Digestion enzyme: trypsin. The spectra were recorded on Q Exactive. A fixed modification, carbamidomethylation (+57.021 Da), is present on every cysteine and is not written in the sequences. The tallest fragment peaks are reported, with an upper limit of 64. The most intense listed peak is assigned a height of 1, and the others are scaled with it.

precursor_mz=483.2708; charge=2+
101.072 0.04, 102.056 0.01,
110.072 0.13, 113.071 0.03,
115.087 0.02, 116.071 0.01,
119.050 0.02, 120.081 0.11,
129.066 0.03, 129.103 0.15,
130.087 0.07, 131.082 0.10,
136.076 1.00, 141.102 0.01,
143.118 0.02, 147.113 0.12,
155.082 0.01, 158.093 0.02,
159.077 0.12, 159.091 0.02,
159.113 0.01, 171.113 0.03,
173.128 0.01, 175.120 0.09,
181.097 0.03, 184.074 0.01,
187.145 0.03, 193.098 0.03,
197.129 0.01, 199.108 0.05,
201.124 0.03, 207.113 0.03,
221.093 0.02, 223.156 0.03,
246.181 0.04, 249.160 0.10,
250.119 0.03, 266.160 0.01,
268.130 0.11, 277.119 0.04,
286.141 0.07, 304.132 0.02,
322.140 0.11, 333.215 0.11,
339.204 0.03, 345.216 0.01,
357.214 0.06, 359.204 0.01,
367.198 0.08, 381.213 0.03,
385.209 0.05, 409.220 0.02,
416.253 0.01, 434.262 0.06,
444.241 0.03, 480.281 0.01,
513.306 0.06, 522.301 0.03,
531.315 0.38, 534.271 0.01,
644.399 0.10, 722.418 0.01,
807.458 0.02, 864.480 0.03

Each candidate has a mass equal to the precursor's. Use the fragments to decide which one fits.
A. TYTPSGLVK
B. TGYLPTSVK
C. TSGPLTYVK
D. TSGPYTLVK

Answer: B
Matched b and y ion counts: 3 for A, 11 for B, 3 for C and 3 for D.

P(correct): 99%
Assignments: 136.076 imm. Y, 531.315 y(5), 129.103 y(1)-H2O, 147.113 y(1), 159.077 b(2), 322.140 b(3), 333.215 y(3), 268.130 internal PTS-H2O, 131.082 a(2), 644.399 y(6), 286.141 internal PTS, 130.087 y(1)-NH3, 513.306 y(5)-H2O, 434.262 y(4), 199.108 internal PT, 385.209 internal PTSV, 246.181 y(2), 864.480 y(8), 181.097 internal PT-H2O, 171.113 internal PT-CO, 193.098 internal GY-CO, 807.458 y(7), 221.093 internal GY, 304.132 b(3)-H2O, 416.253 y(4)-H2O, 266.160 y(5)++